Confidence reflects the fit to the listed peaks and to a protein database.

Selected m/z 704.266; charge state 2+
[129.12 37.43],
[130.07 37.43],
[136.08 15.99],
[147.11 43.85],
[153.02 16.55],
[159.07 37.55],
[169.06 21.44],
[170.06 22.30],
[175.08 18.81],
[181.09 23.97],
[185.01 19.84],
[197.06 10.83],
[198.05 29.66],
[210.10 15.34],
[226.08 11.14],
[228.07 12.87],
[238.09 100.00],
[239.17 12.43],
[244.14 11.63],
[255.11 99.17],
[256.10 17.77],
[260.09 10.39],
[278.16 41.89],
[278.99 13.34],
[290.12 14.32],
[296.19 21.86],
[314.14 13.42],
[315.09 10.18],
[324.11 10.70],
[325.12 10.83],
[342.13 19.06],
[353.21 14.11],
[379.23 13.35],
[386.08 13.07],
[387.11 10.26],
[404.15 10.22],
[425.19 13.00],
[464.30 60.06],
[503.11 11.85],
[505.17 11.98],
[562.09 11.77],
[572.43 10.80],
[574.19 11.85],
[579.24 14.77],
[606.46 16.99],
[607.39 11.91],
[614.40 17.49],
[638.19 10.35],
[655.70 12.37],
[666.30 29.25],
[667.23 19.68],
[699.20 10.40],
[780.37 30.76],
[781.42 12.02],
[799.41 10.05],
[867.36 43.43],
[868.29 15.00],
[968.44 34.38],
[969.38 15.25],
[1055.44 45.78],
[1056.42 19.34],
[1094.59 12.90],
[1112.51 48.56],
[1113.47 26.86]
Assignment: S(ph)QGSTSNSDWMK (99%)
Mods: phosphorylation on S1 | Chemical formula: C53H83N16O25PS | Matched intensity: 56% | Bonds covered: 10 of 11 | Neutral mass: 1406.517 Da | Order not shown by the fragments: S1-Q2
Assignments: 129.12 -> y(1)-H2O+ | 130.07 -> y(1)-NH3+ | 147.11 -> y(1)+ | 159.07 -> imm. W | 198.05 -> b(2)-H3PO4+ | 255.11 -> b(3)-H3PO4+ | 260.09 -> y(2)-H2O+ | 278.16 -> y(2)+ | 296.19 -> b(2)+ | 325.12 -> a(3)+ | 342.13 -> b(4)-H3PO4+ | 353.21 -> b(3)+ | 464.30 -> y(3)+ | 579.24 -> y(4)+ | 666.30 -> y(5)+ | 780.37 -> y(6)+ | 781.42 -> y(6)+ 13C | 867.36 -> y(7)+ | 868.29 -> y(7)+ 13C | 968.44 -> y(8)+ | 969.38 -> y(8)+ 13C | 1055.44 -> y(9)+ | 1056.42 -> y(9)+ 13C | 1112.51 -> y(10)+ | 1113.47 -> y(10)+ 13C

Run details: This sample is of Mus musculus origin. Mass spectrometer used: Orbitrap Fusion Lumos. The fragment scans are low resolution (about ±0.5 m/z).